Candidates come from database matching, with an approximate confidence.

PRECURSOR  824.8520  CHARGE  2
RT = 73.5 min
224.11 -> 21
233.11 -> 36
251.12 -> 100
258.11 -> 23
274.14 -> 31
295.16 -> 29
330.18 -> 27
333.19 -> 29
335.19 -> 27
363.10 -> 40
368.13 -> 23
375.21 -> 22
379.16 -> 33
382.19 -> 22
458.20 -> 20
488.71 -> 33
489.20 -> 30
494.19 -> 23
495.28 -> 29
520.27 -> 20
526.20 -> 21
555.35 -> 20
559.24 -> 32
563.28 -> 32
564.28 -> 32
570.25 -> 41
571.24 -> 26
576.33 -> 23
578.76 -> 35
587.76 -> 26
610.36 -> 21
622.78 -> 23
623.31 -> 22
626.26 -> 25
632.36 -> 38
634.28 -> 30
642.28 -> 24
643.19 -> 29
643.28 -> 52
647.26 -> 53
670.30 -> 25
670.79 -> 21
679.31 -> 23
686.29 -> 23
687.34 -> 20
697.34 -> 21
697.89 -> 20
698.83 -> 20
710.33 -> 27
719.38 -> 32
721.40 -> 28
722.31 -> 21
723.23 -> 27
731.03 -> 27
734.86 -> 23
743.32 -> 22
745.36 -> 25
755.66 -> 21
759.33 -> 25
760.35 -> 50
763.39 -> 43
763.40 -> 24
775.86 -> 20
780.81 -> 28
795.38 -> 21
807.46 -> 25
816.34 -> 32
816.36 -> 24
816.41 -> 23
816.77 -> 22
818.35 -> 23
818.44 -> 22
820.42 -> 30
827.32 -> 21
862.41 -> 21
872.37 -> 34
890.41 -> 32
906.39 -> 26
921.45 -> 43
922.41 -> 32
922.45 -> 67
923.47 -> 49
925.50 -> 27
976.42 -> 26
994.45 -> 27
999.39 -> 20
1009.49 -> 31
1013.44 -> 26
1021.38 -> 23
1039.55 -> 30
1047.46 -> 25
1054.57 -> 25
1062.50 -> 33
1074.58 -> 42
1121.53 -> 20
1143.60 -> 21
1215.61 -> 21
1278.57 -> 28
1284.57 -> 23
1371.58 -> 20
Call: MFSC[Carbamidomethyl]DSSAMLWWK, probability 0.90
Mods: carbamidomethylation on C4; Molecular formula: C74H105N17O20S3; Mass error: +0.6 ppm; Explained intensity: 11%; Backbone bonds with an ion: 6 of 12; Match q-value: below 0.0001; Protein: Lymphocyte antigen 75 (LY75, O60449); Position in protein: 97-109; Neutral mass: 1647.689 Da
Assigned peaks: 251.12 [a2]; 921.45 [y7]; 632.36 [y4]; 816.34 [prec-17^2+]; 333.19 [y2]; 759.33 [y12^2+]; 642.28 [y10^2+]; 763.40 [y5]

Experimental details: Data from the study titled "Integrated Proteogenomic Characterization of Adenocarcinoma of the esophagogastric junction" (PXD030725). The sample material stems from Homo sapiens. Conditions of this sample: material: esophagogastric junction tissue. The peptides come from proteins digested with trypsin. Recorded on autoflex.